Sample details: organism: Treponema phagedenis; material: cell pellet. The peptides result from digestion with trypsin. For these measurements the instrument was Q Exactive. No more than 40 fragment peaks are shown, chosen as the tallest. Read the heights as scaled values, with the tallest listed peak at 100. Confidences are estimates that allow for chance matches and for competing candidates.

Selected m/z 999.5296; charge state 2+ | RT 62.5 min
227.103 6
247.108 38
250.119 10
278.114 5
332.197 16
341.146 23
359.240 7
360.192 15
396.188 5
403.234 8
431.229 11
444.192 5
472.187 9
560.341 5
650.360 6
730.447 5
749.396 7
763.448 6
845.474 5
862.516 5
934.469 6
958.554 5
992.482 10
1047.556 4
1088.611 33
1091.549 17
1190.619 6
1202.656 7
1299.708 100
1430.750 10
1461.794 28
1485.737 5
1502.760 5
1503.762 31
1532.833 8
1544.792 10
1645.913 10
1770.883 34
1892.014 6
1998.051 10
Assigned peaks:
1299.708 → y11
1770.883 → y15
1088.611 → y9
341.146 → internal-PEN
1430.750 → y12
1998.051 → p
1544.792 → y13
472.187 → internal-PENM
1202.656 → y10
650.360 → y5
763.448 → y6
862.516 → y7
Match: KVPENMPNPEVLAQYLR - 0.99
Mods: none
Monoisotopic mass: 1997.0404 Da
Precursor mass error: +2.1 ppm
Bond coverage: 9 of 16
Source protein: Lysine--tRNA ligase (lysS, A0AAE6IV12)
Position in protein: 79-95
Stretches of unproven order: K1-V2, P3-E4, P9-E10, A13-R17
Probable second peptide in the scan: NYTDPNTVVNEFGADALR, charge 2, m/z 998.48; its peaks: b2 278.114, y3 359.240, y7 749.396, y9 992.482, y10 1091.549, y11 1190.619, y14 1502.760